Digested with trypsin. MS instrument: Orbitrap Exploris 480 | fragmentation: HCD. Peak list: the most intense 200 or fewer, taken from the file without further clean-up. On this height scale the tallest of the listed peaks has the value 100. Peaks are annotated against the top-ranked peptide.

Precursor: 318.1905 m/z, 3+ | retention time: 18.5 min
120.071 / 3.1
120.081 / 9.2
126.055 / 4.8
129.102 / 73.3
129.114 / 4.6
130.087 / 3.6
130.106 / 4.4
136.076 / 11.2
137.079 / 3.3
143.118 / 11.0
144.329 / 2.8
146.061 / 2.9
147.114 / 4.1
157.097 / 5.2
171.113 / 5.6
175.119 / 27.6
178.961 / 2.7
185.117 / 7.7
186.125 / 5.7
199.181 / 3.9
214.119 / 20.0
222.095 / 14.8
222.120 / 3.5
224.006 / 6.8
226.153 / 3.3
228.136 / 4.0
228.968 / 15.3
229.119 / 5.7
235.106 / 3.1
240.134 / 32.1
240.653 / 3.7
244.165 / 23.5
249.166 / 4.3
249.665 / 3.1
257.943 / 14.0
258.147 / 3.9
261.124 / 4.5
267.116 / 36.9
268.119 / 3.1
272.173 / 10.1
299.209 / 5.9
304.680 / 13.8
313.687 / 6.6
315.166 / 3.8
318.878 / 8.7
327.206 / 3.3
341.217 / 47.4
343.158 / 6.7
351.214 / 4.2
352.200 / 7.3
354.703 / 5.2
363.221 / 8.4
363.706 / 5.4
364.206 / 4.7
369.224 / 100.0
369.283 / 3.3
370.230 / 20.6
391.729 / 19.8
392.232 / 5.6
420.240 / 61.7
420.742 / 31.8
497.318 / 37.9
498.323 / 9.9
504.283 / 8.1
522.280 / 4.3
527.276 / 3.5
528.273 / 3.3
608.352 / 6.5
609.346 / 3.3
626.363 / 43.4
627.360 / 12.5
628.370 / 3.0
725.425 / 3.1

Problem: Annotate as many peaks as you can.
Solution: [(369.224, "y3"), (129.102, "int(GV-CO)"), (420.240, "y8++"), (626.363, "y5"), (497.318, "y4"), (240.134, "int(EK-H2O)"), (420.742, "y8++ isotope"), (175.119, "y1"), (370.230, "y3 isotope"), (214.119, "int(GGV)"), (391.729, "y7++"), (304.680, "y5-H2O++"), (627.360, "y5 isotope"), (143.118, "a2"), (272.173, "y2"), (498.323, "y4 isotope"), (363.221, "y6++"), (185.117, "y3++"), (352.200, "y3-NH3"), (313.687, "y5++"), (608.352, "y5-H2O"), (299.209, "a4"), (229.119, "int(VE)"), (392.232, "y7++ isotope"), (171.113, "b2"), (157.097, "int(GV)"), (354.703, "y6-NH3++"), (129.114, "immonium R"), (130.106, "int(GV-CO) isotope"), (249.166, "y4++"), (351.214, "y3-H2O"), (228.136, "b3"), (258.147, "int(EK)"), (240.653, "y4-NH3++"), (226.153, "int(KP)"), (327.206, "b4"), (609.346, "y5-NH3"), (725.425, "y6"), (628.370, "y5 2nd isotope")]

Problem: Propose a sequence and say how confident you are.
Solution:
1) LGGVEKPPR (confidence 99%)

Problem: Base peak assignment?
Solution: The peak at m/z 369.224 belongs to y3, i.e. the last 3 residues (PPR), charge 1+.

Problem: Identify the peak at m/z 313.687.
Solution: That's y5++ at m/z 313.687, in other words the last 5 residues (EKPPR), charge 2+.